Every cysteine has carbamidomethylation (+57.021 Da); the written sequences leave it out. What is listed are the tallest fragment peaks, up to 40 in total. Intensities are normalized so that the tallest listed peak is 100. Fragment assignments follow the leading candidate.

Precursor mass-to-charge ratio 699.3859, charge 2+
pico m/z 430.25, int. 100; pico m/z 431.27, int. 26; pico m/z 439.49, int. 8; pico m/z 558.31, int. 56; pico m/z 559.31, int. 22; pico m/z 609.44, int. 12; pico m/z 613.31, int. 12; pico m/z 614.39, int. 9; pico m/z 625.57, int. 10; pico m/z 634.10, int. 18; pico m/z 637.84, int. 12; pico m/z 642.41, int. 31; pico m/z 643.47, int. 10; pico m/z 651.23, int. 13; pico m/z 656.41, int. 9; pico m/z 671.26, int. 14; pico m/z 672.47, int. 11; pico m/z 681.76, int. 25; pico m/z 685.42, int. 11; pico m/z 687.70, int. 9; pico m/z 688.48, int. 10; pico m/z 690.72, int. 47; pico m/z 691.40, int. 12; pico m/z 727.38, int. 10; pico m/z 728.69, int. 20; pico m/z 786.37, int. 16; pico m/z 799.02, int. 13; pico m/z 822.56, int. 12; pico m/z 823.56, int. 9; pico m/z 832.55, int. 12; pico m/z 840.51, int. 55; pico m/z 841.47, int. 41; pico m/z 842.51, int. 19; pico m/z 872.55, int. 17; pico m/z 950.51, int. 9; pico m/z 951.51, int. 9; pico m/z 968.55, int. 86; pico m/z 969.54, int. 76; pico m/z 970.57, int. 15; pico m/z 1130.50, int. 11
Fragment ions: 430.25 y5 | 431.27 y5 isotope | 558.31 y6 | 559.31 y6 isotope | 671.26 y7 | 690.72 precursor-H2O++ | 727.38 b8 | 822.56 b9-H2O | 840.51 b9 | 841.47 y9 | 842.51 y9 isotope | 950.51 b10-H2O | 951.51 b10-NH3 | 968.55 b10
Top candidate: LVETGGGLIQPGGSL
ID confidence: 0.90
Calculated mass: 1396.7562 Da | Mass error: +0.8 ppm | Backbone bonds with an ion: 4 of 14 | Measured neutral mass: 1396.757 Da | Termini: one end was not made by the enzyme | Order not fixed by the main ion series: L1-G6, G7-L8, P11-L15

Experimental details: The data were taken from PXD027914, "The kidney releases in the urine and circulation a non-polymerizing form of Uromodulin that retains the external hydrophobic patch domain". Taxonomy: Homo sapiens. The sample: method: Orbitrap Fusion Lumos, chymotrypsin digest, CID. Protease used: chymotrypsin. The spectra were recorded with CID fragmentation. Low-resolution MS/MS; allow 0.5 m/z on fragment masses.